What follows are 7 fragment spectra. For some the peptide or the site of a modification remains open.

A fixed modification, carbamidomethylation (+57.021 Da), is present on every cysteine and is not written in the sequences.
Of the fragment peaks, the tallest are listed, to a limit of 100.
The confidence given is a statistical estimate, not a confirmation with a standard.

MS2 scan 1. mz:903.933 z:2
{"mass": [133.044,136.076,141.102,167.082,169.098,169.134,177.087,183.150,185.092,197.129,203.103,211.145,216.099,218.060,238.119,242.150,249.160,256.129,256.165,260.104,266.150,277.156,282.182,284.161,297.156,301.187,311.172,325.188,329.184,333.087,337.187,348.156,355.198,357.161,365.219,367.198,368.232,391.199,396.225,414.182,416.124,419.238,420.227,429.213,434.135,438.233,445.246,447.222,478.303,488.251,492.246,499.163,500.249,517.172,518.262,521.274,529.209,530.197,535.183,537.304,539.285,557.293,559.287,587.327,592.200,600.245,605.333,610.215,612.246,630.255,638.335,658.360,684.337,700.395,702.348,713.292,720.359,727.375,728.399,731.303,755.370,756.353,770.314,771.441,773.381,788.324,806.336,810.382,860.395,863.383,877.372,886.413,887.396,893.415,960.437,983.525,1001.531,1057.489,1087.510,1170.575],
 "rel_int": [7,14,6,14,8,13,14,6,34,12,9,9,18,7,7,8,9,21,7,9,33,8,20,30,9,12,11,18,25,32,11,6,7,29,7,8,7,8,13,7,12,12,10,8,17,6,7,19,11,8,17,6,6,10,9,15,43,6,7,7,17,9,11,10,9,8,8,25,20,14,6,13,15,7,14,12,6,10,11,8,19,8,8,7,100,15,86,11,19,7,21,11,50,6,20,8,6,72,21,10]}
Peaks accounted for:
m/z 177.087: y_2
m/z 610.215: y_6
m/z 806.336: y_8
m/z 877.372: y_9
m/z 1087.510: y_11
m/z 203.103: b_2
m/z 557.293: b_6
m/z 720.359: b_7
m/z 1001.531: b_10
m/z 592.200: y_6-H2O
m/z 788.324: y_8-H2O
m/z 185.092: b_2-H2O
m/z 256.129: b_3-H2O
m/z 539.285: b_6-H2O
m/z 702.348: b_7-H2O
m/z 983.525: b_10-H2O
m/z 266.150: internal PSV-H2O
m/z 282.182: internal PLA
m/z 284.161: internal PSV
m/z 333.087: internal CGD
m/z 355.198: internal APSV
m/z 357.161: internal PVC
m/z 414.182: internal PVCG
m/z 434.135: internal CGDT
m/z 445.246: internal YPLA
m/z 447.222: internal PSVY
m/z 478.303: internal PLAPV
m/z 529.209: internal PVCGD
m/z 630.255: internal PVCGDT
m/z 638.335: internal PLAPVC
m/z 133.044: C(cam) immonium
m/z 136.076: Y immonium
Peptide: TTAPSVYPLAPVCGDTTG - 90%
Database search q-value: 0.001

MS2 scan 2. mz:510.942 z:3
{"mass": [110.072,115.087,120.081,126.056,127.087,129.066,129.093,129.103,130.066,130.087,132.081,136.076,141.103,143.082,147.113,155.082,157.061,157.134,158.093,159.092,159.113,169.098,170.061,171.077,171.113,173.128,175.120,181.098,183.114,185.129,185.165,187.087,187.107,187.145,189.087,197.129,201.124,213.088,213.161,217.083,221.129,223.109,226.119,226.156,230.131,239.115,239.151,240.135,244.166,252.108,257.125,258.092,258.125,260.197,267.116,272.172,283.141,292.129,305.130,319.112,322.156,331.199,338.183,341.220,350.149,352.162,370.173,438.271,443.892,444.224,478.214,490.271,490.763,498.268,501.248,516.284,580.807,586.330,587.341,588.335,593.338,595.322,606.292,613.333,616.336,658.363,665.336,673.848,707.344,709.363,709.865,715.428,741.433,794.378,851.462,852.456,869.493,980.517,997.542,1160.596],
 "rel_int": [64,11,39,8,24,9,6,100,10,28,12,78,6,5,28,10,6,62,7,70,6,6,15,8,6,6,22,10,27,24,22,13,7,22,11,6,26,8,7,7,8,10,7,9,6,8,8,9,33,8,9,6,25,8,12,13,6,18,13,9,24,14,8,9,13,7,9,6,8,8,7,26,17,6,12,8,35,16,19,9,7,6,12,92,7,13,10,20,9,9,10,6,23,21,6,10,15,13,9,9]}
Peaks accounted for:
m/z 147.113: y_1
m/z 244.166: y_2
m/z 331.199: y_3
m/z 230.131: y_4^2
m/z 516.284: y_5
m/z 613.333: y_6
m/z 741.433: y_7
m/z 869.493: y_8
m/z 997.542: y_9
m/z 1160.596: y_10
m/z 580.807: y_10^2
m/z 673.848: y_11^2
m/z 709.363: y_12^2
m/z 185.129: b_2
m/z 129.103: y_1-H2O
m/z 130.087: y_1-NH3
m/z 226.156: y_2-H2O
m/z 221.129: y_4-H2O^2
m/z 498.268: y_5-H2O
m/z 595.322: y_6-H2O
m/z 852.456: y_8-NH3
m/z 980.517: y_9-NH3
m/z 490.271: y_9-H2O^2
m/z 490.763: y_9-NH3^2
m/z 665.336: y_11-NH3^2
m/z 157.134: a_2
m/z 127.087: internal PG-CO
m/z 155.082: internal PG
m/z 257.125: internal QQ
m/z 258.125: internal AW
m/z 283.141: internal PGQ
m/z 292.129: internal YQ
m/z 322.156: internal WY-CO
m/z 350.149: internal WY
m/z 370.173: internal PGQS
m/z 136.076: Y immonium
m/z 159.092: W immonium
m/z 709.865: y_12^2 13C
Peptide: LAWYQQKPGQSPK - 99%
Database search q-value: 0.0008

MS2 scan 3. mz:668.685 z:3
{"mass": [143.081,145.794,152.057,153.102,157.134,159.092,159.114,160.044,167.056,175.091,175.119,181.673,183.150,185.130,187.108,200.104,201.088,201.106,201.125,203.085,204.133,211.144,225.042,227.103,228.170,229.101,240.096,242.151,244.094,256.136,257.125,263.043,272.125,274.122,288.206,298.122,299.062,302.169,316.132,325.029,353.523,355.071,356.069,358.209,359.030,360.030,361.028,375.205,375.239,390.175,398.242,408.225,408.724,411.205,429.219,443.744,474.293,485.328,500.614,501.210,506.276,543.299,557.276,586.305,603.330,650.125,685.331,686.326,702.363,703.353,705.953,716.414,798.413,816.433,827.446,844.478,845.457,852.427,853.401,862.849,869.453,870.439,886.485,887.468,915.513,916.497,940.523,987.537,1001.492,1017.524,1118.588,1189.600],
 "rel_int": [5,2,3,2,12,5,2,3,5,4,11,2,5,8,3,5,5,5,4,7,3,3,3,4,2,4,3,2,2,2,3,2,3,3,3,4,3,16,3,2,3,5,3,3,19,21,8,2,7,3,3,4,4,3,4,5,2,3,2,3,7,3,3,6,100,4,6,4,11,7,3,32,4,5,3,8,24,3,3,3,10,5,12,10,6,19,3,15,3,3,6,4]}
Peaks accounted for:
m/z 175.119: y_1
m/z 288.206: y_2
m/z 375.239: y_3
m/z 506.276: y_4
m/z 603.330: y_5
m/z 302.169: y_5^2
m/z 716.414: y_6
m/z 845.457: y_7
m/z 916.497: y_8
m/z 987.537: y_9
m/z 1118.588: y_10
m/z 1189.600: y_11
m/z 185.130: b_2
m/z 702.363: b_6
m/z 886.485: b_8
m/z 1017.524: b_9
m/z 358.209: y_3-NH3
m/z 586.305: y_5-NH3
m/z 827.446: y_7-H2O
m/z 685.331: b_6-NH3
m/z 798.413: b_7-NH3
m/z 869.453: b_8-NH3
m/z 157.134: a_2
m/z 143.081: internal AA
m/z 175.091: internal AM-CO
m/z 183.150: internal LP-CO
m/z 201.088: internal AQ[+0.9840]
m/z 201.106: internal PM-CO
m/z 201.125: internal SI
m/z 203.085: internal AM
m/z 211.144: internal LP
m/z 229.101: internal PM
m/z 242.151: internal LQ
m/z 257.125: internal QQ
m/z 272.125: internal AAQ[+0.9840]
m/z 274.122: internal AMA
m/z 298.122: internal PMS-H2O
m/z 316.132: internal PMS
m/z 375.205: internal NFL
m/z 429.219: internal LPMS
Peptide: ALQQNFLAMAAQ[+0.9840]LPMSIR - 98%
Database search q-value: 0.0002

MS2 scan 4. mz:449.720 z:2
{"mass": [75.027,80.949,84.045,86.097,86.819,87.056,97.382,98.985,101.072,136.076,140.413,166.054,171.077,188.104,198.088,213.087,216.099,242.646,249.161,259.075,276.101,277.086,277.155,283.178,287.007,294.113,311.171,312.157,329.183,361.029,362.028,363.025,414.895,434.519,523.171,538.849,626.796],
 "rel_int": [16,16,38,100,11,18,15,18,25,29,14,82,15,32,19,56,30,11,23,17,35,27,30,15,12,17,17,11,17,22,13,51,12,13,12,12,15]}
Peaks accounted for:
m/z 166.054: y_1
m/z 294.113: y_2
m/z 216.099: b_2
m/z 329.183: b_3
m/z 276.101: y_2-H2O
m/z 277.086: y_2-NH3
m/z 198.088: b_2-H2O
m/z 311.171: b_3-H2O
m/z 312.157: b_3-NH3
m/z 87.056: a_1
m/z 188.104: a_2
m/z 249.161: internal LY-CO
m/z 277.155: internal LY
m/z 84.045: Q-NH3 immonium
m/z 86.097: L/I immonium
m/z 101.072: Q immonium
m/z 136.076: Y immonium
Peptide: NTLYLQM[+15.9949] - 98%
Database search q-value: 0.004

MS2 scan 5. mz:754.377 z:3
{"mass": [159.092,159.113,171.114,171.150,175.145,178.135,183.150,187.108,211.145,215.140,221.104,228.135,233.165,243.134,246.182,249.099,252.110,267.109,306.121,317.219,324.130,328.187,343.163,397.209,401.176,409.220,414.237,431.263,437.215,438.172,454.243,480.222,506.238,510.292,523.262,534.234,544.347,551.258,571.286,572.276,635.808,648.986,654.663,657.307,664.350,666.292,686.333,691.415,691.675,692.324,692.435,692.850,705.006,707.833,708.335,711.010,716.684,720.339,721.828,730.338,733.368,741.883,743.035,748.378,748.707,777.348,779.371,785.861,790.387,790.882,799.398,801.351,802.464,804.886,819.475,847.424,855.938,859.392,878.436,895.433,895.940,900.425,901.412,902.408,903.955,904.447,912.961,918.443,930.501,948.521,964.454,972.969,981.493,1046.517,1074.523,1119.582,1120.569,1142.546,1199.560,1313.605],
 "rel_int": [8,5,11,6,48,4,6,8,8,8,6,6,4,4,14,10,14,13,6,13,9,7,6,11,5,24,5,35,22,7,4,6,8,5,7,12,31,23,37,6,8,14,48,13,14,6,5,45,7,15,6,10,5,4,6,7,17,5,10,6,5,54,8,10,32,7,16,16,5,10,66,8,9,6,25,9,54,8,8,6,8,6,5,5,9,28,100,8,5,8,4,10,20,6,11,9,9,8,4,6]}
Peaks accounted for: none made
Peptide: not identified

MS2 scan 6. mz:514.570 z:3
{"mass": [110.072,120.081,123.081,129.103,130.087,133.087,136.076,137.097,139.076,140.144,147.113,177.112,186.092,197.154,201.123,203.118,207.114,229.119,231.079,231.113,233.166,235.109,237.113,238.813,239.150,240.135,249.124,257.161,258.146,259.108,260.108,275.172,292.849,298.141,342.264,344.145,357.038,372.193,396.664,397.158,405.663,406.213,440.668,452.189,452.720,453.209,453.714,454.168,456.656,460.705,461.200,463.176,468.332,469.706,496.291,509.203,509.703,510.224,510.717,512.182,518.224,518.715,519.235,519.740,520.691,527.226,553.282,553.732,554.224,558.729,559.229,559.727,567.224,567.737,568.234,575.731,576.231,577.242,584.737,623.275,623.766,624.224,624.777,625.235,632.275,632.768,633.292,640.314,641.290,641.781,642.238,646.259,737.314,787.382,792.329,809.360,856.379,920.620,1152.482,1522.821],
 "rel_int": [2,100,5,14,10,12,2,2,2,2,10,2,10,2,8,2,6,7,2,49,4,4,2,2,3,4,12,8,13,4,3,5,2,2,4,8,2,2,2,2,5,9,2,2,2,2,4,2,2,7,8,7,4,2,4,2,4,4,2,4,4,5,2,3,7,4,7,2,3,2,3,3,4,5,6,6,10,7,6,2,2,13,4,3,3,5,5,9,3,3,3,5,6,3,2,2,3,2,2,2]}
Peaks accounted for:
m/z 147.113: y_1
m/z 275.172: y_2
m/z 406.213: y_3
m/z 553.282: y_4
m/z 640.314: y_5
m/z 787.382: y_6
m/z 633.292: y_10^2
m/z 642.238: b_5
m/z 129.103: y_1-H2O
m/z 130.087: y_1-NH3
m/z 257.161: y_2-H2O
m/z 258.146: y_2-NH3
m/z 624.777: y_10-NH3^2
m/z 259.108: b_2-H2O
m/z 372.193: b_3-H2O
m/z 624.224: b_5-H2O
m/z 737.314: b_6-H2O
m/z 249.124: a_2
m/z 120.081: F immonium
Peptide: EFLDDLFSFMQK and a sodium ion in place of a proton (+21.982 Da), position not fixed by the fragments - 90%

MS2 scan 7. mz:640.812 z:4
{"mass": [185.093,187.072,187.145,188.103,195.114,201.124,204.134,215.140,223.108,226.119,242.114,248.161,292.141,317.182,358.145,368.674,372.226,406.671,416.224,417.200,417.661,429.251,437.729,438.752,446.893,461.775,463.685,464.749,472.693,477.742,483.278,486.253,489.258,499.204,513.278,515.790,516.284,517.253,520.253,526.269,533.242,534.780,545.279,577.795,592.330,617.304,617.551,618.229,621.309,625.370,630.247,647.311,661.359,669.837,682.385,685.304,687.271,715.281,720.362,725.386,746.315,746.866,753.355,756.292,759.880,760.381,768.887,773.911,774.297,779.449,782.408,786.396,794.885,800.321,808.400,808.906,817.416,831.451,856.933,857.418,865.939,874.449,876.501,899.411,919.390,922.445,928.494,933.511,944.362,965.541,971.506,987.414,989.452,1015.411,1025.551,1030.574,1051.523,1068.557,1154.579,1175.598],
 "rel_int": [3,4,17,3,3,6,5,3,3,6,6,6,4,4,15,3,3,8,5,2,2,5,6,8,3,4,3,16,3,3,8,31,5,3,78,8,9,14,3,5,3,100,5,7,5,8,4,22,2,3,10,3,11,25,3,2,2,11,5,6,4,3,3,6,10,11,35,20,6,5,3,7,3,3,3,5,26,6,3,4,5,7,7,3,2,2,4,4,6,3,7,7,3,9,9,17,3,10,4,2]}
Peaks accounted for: none made
Peptide: no confident match

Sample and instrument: Protease used: trypsin. Tandem mass spectra were obtained on Q Exactive HF by means of HCD fragmentation.